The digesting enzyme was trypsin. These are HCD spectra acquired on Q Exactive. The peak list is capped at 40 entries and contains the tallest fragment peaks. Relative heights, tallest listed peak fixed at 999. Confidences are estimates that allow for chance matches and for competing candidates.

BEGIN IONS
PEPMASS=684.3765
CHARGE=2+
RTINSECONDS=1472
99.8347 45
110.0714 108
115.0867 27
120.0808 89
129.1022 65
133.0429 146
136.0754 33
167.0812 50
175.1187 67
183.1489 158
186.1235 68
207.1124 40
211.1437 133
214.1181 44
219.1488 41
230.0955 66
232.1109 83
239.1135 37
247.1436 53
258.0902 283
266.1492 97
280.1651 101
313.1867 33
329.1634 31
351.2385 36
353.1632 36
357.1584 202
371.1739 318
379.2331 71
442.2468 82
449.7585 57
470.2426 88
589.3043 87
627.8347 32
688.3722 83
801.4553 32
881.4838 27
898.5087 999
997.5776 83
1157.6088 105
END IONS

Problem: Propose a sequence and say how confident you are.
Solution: LPC[+57.0215]VPIVGNTAAR
Est. probability: 0.99

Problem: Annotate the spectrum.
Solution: 175.1187 y1, 589.3043 y6, 688.3722 y7, 801.4553 y8, 898.5087 y9, 449.7585 y9^2, 997.5776 y10, 1157.6088 y11, 627.8347 y12^2, 211.1437 b2, 371.1739 b3, 470.2426 b4, 881.4838 y9-NH3, 353.1632 b3-H2O, 183.1489 a2, 442.2468 a4, 230.0955 int(PC[+57.0215]-CO), 258.0902 int(PC[+57.0215]), 357.1584 int(PC[+57.0215]V), 133.0429 imm C(cam)

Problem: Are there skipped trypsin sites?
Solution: There are none.

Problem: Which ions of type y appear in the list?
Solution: y1, y6, y7, y8, y9, y10, y11 and y12.

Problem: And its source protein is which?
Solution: Methyltransferase MtaA/CmuA family (Cthe_2785, A3DJ55, Acetivibrio thermocellus), residues 24 to 36.

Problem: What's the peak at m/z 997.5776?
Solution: It is y10 at m/z 997.5776: the last 10 residues (VPIVGNTAAR), charge 1+.